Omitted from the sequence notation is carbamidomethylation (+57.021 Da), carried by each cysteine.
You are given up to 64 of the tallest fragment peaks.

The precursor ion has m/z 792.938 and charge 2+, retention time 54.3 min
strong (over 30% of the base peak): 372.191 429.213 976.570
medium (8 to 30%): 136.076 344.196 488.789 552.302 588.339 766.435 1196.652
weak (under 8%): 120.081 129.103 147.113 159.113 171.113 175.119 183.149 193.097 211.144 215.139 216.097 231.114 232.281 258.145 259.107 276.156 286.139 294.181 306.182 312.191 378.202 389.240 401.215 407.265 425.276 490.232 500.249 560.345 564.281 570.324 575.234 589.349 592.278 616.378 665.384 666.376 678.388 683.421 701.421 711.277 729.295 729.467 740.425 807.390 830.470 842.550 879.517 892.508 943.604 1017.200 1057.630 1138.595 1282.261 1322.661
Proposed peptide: QFIGYPITLYLEK
Confidence in the match: 0.50
Also possible: QFLGYPITLYLEK, probability 0.50
The I/L forms fit the peaks equally well.
Precursor neutral mass: 1583.861 Da
Peak labels for the leading candidate: 120.081 is F immonium | 129.103 is y1-H2O | 136.076 is Y immonium | 147.113 is y1 | 171.113 is int. IG | 183.149 is int. PI-CO | 211.144 is int. PI | 215.139 is int. IT | 258.145 is y2-H2O | 259.107 is b2-NH3 | 276.156 is y2 | 294.181 is int. PIT-H2O | 312.191 is int. PIT | 372.191 is b3-NH3 | 378.202 is int. TLY | 389.240 is y3 | 425.276 is int. PITL | 429.213 is b4-NH3 | 488.789 is y8++ | 552.302 is y4 | 570.324 is y9++ | 588.339 is int. PITLY | 592.278 is b5-NH3 | 665.384 is y5 | 701.421 is int. PITLYL | 766.435 is y6 | 879.517 is y7 | 976.570 is y8

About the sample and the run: The sample material stems from Homo sapiens. Experimental condition: run type: fraction series; strain: Hep3B; material: cells; health: hepatocellular carcinoma; method: Q Exactive, data-dependent LC-MS/MS; fraction: fraction 16. Fragmented by HCD.